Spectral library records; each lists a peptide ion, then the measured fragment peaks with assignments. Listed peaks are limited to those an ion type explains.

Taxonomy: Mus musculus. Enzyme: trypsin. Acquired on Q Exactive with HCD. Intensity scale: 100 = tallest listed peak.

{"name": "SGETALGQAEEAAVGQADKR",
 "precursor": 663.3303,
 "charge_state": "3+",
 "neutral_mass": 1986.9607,
 "ions": [[155.081, 10, "int(TA-H2O)"], [157.133, 8, "int(AL-CO)"], [158.093, 4, "y1-NH3"], [169.061, 9, "int(GE-H2O)"], [171.113, 4, "int(LG)"], [173.092, 24, "int(TA)"], [175.119, 51, "y1"], [185.128, 9, "int(AL)"], [186.088, 29, "int(GQ)"], [187.071, 18, "int(GE)"], [201.087, 18, "int(AE)"], [213.087, 18, "int(ET-H2O)"], [231.098, 13, "int(ET)"], [256.092, 4, "b3-H2O"], [257.126, 15, "int(GQA)"], [259.092, 4, "int(EE)"], [270.109, 12, "int(GET-H2O)"], [272.125, 4, "int(EAA)"], [274.103, 30, "b3"], [288.119, 9, "int(GET)"], [299.172, 13, "int(LGQ)"], [303.214, 100, "y2"], [312.118, 8, "int(AEE-H2O)"], [330.130, 10, "int(AEE)"], [357.140, 13, "b4-H2O"], [370.206, 7, "int(ALGQ)"], [375.153, 3, "b4"], [386.166, 4, "int(GQAE)"], [401.168, 11, "int(AEEA)"], [428.177, 16, "b5-H2O"], [446.187, 14, "b5"], [489.279, 8, "y4"], [541.259, 4, "b6-H2O"], [617.335, 4, "y5"], [674.357, 71, "y6"], [773.424, 36, "y7"], [844.466, 30, "y8"], [915.497, 26, "y9"], [1044.543, 23, "y10"], [1173.577, 18, "y11"], [1244.608, 16, "y12"]]}
Match probability: 99%

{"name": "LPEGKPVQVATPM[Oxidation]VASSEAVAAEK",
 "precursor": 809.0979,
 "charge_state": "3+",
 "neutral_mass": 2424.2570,
 "ions": [[183.149, 36, "a2"], [211.144, 39, "b2"], [258.144, 21, "y2-H2O"], [276.154, 33, "y2"], [325.187, 68, "int(PVQ)"], [344.163, 62, "int(PM[Oxidation]V)"], [347.192, 42, "y3"], [412.219, 49, "int(PEGK)"], [415.200, 37, "int(PM[Oxidation]VA)"], [418.232, 100, "y4"], [424.257, 16, "int(PVQV)"], [517.298, 18, "y5"], [525.301, 49, "b5"], [588.334, 17, "y6"], [608.344, 12, "int(PEGKPV)"], [653.323, 49, "y13++"], [804.413, 22, "y8"], [891.444, 70, "y9"], [962.479, 87, "y10"], [1019.584, 15, "b10"], [1061.544, 48, "y11"], [1120.639, 16, "b11"], [1305.654, 16, "y13"]]}
Match probability: 99%

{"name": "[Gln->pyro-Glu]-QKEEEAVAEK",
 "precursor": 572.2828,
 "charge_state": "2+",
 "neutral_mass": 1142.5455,
 "ions": [[201.087, 8, "int(EA)"], [222.124, 34, "b2-H2O"], [240.133, 100, "b2"], [242.151, 10, "int(AVA)"], [258.144, 65, "y2-H2O"], [276.157, 13, "y2"], [347.192, 59, "y3"], [351.167, 39, "b3-H2O"], [369.175, 38, "b3"], [446.260, 17, "y4"], [480.212, 9, "b4-H2O"], [498.216, 9, "b4"], [517.298, 36, "y5"], [904.421, 11, "y8"]]}
Match probability: 99%

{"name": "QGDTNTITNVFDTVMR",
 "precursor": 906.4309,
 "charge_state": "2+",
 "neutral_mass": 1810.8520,
 "ions": [[158.092, 8, "a2"], [168.077, 13, "b2-H2O"], [169.060, 9, "b2-NH3"], [175.119, 56, "y1"], [186.087, 16, "b2"], [189.088, 7, "int(DT-CO)"], [198.087, 13, "int(TN-H2O)"], [199.072, 7, "int(DT-H2O)"], [215.138, 6, "int(TI)"], [216.098, 43, "int(TN)"], [217.082, 7, "int(DT)"], [283.103, 28, "b3-H2O"], [284.087, 11, "b3-NH3"], [301.115, 9, "b3"], [306.159, 14, "y2"], [385.135, 26, "b4-NH3"], [402.162, 8, "b4"], [506.276, 74, "y4"], [599.240, 10, "b6-H2O"], [600.226, 26, "b6-NH3"], [621.300, 14, "y5"], [768.370, 37, "y6"], [867.431, 10, "y7"], [897.922, 6, "prec-NH3++"], [981.479, 38, "y8"], [1082.528, 100, "y9"], [1195.615, 40, "y10"], [1296.659, 12, "y11"], [1297.670, 14, "y11 iso1"], [1410.715, 11, "y12"]]}
Match probability: 99%